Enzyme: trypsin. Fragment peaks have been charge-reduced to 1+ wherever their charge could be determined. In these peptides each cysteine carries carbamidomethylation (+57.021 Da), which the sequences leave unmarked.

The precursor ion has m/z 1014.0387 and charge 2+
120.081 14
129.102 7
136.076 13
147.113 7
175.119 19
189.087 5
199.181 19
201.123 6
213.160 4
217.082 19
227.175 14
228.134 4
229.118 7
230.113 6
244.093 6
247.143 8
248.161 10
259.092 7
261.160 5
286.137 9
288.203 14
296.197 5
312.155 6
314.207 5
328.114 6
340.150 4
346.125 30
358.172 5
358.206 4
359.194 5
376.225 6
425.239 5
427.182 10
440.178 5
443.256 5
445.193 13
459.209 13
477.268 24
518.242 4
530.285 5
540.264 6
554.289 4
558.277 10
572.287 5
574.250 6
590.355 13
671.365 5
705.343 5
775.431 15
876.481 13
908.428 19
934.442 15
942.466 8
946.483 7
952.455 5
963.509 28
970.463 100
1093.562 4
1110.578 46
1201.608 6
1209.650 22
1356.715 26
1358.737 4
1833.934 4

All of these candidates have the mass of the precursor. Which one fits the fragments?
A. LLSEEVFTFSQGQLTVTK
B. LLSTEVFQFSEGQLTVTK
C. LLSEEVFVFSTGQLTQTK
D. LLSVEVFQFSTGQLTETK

Answer: C
b and y ions matched to peaks: 9 for A, 4 for B, 16 for C and 4 for D.

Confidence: 99%
Ions assigned:
120.081	imm(F)
129.102	y1-H2O
147.113	y1
189.087	int(ST)
199.181	a2
201.123	int(LS)
217.082	int(SE)
227.175	b2
229.118	int(EV)
230.113	int(TQ)
247.143	int(VF)
248.161	y2
259.092	int(EE)
296.197	b3-H2O
314.207	b3
328.114	int(SEE-H2O)
346.125	int(SEE)
358.206	y3-H2O
359.194	y3-NH3
376.225	y3
425.239	b4-H2O
443.256	b4
445.193	int(SEEV)
459.209	int(LSEE)
477.268	y4
554.289	b5-H2O
572.287	b5
590.355	y5
671.365	b6
775.431	y7
876.481	y8
946.483	y9-NH3
963.509	y9
1093.562	y10-NH3
1110.578	y10
1209.650	y11
1356.715	y12